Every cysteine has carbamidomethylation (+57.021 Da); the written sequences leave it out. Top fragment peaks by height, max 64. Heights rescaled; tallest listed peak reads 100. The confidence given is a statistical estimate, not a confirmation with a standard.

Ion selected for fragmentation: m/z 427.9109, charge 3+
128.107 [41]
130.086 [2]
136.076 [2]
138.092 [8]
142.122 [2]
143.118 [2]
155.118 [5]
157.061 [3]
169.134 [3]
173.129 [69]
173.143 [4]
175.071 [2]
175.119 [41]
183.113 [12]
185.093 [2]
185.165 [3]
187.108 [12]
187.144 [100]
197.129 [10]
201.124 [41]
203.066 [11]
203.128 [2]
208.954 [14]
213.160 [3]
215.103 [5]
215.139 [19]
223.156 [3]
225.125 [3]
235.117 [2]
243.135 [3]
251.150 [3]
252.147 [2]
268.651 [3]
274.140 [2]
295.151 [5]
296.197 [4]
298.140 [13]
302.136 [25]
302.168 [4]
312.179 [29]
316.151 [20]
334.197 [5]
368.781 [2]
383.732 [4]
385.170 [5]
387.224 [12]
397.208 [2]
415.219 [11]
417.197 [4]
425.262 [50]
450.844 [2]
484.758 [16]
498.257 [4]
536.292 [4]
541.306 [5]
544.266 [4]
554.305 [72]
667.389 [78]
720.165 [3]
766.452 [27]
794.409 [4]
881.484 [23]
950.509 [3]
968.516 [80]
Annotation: {"y1": 175.12, "y2": 312.18, "y3": 425.26, "y4": 554.31, "y5": 667.39, "y5^2+": 334.20, "y6": 766.45, "y6^2+": 383.73, "y7": 881.48, "y8": 968.52, "y8^2+": 484.76, "y9^2+": 541.31, "b2": 201.12, "y2-NH3": 295.15, "y4-H2O": 536.29, "y4-H2O^2+": 268.65, "y8-H2O": 950.51, "b2-H2O": 183.11, "b3-H2O": 296.20, "b5-H2O": 498.26, "a2": 173.13, "internal-SD-CO": 175.07, "internal-VL-CO": 185.17, "internal-DV-CO": 187.11, "internal-TI-CO": 187.14, "internal-TI-H2O": 197.13, "internal-SD": 203.07, "internal-VL": 213.16, "internal-DV": 215.10, "internal-TI": 215.14, "internal-IH-CO": 223.16, "internal-LE-H2O": 225.13, "internal-LE": 243.14, "internal-IH": 251.15, "internal-ISD-H2O": 298.14, "internal-SDV": 302.14, "internal-ISD": 316.15, "internal-ISDV": 415.22, "internal-TISD": 417.20}
Candidate sequences:
* VTISDVLEIHR | confident, 99%
Modified residues: none
Precursor mass error: +1.6 ppm
Share of listed intensity explained: 86%
Bonds covered: 9 of 10
Organism: Homo sapiens

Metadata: organism=Homo sapiens. HEK cell lysates AMPylated in vitro with HYPE variants and alkyne ATP probe, enrichment and tryptic digestion, LC-MS/MS on a Q Exactive. Experimental condition: method: LC-MS/MS Q Exactive. Fragmentation was done with HCD.